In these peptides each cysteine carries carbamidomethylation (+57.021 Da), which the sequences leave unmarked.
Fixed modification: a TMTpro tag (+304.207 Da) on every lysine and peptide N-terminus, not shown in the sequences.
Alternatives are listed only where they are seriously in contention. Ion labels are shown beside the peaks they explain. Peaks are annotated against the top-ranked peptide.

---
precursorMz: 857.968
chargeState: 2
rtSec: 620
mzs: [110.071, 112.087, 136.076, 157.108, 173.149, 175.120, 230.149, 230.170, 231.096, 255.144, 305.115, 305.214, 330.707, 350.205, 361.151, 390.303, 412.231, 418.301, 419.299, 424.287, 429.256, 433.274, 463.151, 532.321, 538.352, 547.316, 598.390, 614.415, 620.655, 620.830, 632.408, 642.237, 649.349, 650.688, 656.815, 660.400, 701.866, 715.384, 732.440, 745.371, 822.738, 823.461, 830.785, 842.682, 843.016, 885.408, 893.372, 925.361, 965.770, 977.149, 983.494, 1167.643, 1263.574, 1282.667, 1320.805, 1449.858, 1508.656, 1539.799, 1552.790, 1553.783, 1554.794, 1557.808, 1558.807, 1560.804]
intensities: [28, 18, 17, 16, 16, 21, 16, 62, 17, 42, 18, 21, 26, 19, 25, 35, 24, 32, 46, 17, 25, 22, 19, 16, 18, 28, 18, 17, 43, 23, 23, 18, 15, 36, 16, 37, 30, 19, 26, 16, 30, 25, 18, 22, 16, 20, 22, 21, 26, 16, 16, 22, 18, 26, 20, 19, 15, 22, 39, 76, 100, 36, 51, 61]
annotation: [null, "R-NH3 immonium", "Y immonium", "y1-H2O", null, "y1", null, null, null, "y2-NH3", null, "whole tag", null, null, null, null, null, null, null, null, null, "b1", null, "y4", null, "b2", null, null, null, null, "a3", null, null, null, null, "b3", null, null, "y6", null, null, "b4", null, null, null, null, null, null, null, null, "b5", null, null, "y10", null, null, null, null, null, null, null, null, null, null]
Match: QNIYCSLFLPR
Confidence: very high
Modifications: only the fixed ones | Elemental formula: C72[13C]7H124N18[15N]2O20S | Calculated monoisotopic mass: 1713.9197 Da | Explained intensity: 21% | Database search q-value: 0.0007 | Species: Homo sapiens | Precursor neutral mass: 1713.921 Da

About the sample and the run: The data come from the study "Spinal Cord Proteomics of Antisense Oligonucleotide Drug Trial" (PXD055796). Sample from Homo sapiens. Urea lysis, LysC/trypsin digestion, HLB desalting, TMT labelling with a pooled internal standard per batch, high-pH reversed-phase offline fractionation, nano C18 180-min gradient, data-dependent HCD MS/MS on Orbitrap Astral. Sample details: run type: fraction series; material: spinal cord tissue; extract: high-pH reversed-phase peptide fraction; fraction: 23. Protein digestion was performed with trypsin. Spectra were recorded on Orbitrap Astral using HCD fragmentation.